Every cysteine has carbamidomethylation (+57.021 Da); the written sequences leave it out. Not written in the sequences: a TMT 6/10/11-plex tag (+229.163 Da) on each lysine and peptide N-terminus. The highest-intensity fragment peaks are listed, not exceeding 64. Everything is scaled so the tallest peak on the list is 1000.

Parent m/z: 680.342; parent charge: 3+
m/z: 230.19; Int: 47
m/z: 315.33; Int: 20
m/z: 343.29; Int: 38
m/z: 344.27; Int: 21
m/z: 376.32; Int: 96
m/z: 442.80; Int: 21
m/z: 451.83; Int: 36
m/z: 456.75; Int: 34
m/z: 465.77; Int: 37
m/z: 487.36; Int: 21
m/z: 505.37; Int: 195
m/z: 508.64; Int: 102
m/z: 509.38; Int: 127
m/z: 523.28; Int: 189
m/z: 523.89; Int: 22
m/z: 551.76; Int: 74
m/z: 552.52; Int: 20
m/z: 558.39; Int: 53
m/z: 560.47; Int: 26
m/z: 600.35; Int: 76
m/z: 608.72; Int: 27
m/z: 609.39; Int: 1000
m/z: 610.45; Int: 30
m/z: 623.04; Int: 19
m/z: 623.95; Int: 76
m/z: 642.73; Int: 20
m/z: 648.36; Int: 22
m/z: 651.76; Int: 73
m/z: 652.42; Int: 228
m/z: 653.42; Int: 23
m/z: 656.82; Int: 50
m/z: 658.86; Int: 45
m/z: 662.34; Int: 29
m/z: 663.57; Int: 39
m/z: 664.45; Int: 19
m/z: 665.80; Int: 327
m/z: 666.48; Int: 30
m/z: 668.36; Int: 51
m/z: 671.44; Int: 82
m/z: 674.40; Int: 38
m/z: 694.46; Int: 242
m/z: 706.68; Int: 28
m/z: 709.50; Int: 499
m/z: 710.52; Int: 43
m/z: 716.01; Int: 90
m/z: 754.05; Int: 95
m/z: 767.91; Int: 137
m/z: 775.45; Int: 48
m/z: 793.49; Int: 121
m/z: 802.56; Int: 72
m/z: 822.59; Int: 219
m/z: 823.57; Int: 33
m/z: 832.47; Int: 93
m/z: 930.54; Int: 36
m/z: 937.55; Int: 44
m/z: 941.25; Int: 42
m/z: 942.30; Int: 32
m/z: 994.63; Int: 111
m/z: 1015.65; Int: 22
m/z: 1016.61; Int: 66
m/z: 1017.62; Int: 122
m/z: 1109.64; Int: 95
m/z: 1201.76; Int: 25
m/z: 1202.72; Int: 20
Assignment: SYEPSHDGDLGFEK
Probability: 99%
Other possibilities: none
Calculated monoisotopic mass: 2038.0049 Da
Protein's organism: Homo sapiens
Stretches of unproven order: S1-E3, P4-S5
Fragment matches:
m/z 609.39: b3 or b9 2+
m/z 709.50: y4
m/z 665.80: b10 2+
m/z 694.46: b11 2+
m/z 652.42: y3
m/z 822.59: y5
m/z 505.37: y2
m/z 523.28: b7 2+
m/z 767.91: b12 2+
m/z 793.49: b5
m/z 994.63: y7
m/z 376.32: y1
m/z 1109.64: y8
m/z 832.47: b13 2+
m/z 716.01: y11 2+
m/z 623.95: y9 2+
m/z 600.35: b9-H2O 2+
m/z 551.76: b8 2+
m/z 775.45: b5-H2O
m/z 937.55: y6
m/z 710.52: y4 M+1
m/z 465.77: b6 2+
m/z 930.54: b6
m/z 823.57: y5 M+1
m/z 653.42: y3 M+1
m/z 487.36: y2-H2O

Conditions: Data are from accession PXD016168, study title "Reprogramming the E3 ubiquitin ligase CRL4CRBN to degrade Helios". Organism(s): Homo sapiens. The study develops small-molecule molecular glues that reprogram the CRL4-CRBN E3 ligase to degrade the Treg transcription factor Helios. Global proteomics in Jurkat cells treated with DMSO (triplicate) or 1 µM of compound ALV1 or ALV2 for 4 hours assesses degradation selectivity, with all conditions multiplexed in one TMT 11-plex pool analysed as 24 fractions. The sample: run type: fraction series; strain: Jurkat; material: cells; health: T-cell acute lymphoblastic leukemia cell line; time: 4 hours; tmt channels: vehicle (DMSO) x3, ALV1 1 µM, ALV2 1 µM; fraction: 12. The enzyme used for digestion was trypsin. Peptides were fragmented with CID and the spectra were recorded on Orbitrap Fusion Lumos. The fragment scans are low resolution (about ±0.5 m/z).